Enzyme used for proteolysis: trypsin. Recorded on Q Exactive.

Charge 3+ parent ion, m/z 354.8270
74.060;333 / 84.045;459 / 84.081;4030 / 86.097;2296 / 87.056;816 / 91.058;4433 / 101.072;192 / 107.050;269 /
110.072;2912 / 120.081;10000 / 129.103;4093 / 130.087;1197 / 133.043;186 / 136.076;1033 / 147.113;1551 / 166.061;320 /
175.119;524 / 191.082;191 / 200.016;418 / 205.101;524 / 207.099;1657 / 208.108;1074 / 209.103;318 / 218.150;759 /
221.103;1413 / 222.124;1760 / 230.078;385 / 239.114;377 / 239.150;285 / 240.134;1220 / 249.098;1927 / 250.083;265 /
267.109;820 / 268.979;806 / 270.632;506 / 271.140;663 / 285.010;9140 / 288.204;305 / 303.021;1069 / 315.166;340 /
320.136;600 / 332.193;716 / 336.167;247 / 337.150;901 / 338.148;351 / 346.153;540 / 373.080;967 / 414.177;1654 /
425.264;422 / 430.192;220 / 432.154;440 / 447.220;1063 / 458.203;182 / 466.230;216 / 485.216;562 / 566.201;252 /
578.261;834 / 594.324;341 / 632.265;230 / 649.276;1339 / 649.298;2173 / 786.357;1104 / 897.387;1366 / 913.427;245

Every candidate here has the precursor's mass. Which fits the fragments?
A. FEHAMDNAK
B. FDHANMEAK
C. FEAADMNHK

FEHAMDNAK, candidate A.

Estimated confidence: firm, 99%
Assignments:
147.113 → y(1)
74.060 → y(1)++
218.150 → y(2)
332.193 → y(3)
447.220 → y(4)
578.261 → y(5)
649.298 → y(6)
786.357 → y(7)
458.203 → y(8)++
414.177 → b(3)
485.216 → b(4)
129.103 → y(1)-H2O
130.087 → y(1)-NH3
315.166 → y(3)-NH3
430.192 → y(4)-NH3
632.265 → y(6)-NH3
897.387 → y(8)-H2O
320.136 → int(EHA-H2O)
338.148 → int(EHA)
432.154 → int(AMDN)
84.045 → imm(E-H2O)
84.081 → imm(K-NH3)
87.056 → imm(N)
110.072 → imm(H)
120.081 → imm(F)